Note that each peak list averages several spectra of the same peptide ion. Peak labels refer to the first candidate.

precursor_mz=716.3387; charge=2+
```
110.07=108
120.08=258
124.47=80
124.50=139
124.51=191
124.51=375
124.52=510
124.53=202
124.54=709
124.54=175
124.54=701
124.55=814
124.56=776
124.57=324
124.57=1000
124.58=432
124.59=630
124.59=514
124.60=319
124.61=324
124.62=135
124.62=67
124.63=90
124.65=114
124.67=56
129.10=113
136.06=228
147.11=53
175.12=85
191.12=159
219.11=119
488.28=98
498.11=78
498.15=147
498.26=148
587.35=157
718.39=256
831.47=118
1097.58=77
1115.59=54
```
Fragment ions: y1 at 175.12, y4 at 488.28, y5 at 587.35, y6 at 718.39, y7 at 831.47, b2 at 219.11, y10-98 at 1115.59, a2 at 191.12, imm. F at 120.08
Plausible peptides: {"FASS(+79.97)QLMVEAIR": "tentative", "FAS(+79.97)SQLMVEAIR": "doubtful"}
Organism: Escherichia coli

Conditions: Taxonomy: Escherichia coli. The experiment used HCD for fragmentation.